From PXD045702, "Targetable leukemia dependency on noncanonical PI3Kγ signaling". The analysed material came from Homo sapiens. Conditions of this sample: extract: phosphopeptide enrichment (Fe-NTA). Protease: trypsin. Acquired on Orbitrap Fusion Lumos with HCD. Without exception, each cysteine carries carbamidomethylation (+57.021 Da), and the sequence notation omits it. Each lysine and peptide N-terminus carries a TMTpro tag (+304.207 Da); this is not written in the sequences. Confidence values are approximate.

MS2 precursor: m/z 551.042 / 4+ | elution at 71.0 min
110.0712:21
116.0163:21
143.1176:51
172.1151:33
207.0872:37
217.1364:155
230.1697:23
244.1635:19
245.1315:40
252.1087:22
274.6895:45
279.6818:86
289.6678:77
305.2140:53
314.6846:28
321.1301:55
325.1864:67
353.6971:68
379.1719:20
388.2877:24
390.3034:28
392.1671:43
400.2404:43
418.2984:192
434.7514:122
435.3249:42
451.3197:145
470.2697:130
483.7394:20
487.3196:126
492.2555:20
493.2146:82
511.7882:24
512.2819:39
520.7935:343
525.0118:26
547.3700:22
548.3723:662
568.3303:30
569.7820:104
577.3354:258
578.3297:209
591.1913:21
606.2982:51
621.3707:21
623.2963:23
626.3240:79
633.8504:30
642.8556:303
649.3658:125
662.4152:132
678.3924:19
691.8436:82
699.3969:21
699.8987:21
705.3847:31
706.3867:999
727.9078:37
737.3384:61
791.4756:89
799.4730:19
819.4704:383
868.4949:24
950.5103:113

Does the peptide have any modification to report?
Yes. Modification list: phosphorylation on S10.

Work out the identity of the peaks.
451.32 [y_1], 548.37 [y_2], 274.69 [y_2++], 662.42 [y_3], 799.47 [y_4], 400.24 [y_4++], 483.74 [y_5++], 569.78 [y_7++], 626.32 [y_8++], 691.84 [y_9++], 418.30 [b_1], 578.33 [b_2], 649.37 [b_3], 706.39 [b_4], 819.47 [b_5], 950.51 [b_6], 868.49 [y_5-H3PO4], 434.75 [y_5-H3PO4++], 470.27 [y_6-H3PO4++], 520.79 [y_7-H3PO4++], 577.34 [y_8-H3PO4++], 642.86 [y_9-H3PO4++], 699.40 [y_10-H3PO4++], 727.91 [y_11-H3PO4++], 390.30 [a_1], 621.37 [a_3], 678.39 [a_4], 791.48 [a_5], 217.14 [int. IM-CO], 245.13 [int. IM], 252.11 [int. HN], 110.07 [imm(H)], 305.21 [whole tag], 699.90 [y_10-H3PO4++ iso1]

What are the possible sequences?
1. LCAGIMITAS[Phospho]HNPK | 0.99

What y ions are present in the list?
y1, y2, y3, y4, y5, y7, y8 and y9.

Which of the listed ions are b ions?
b1, b2, b3, b4, b5 and b6.

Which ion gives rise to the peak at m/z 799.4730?
m/z 799.4730 is labelled y_4, which refers to the last 4 residues (HNPK), charge 1+.

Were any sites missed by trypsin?
No missed cleavages.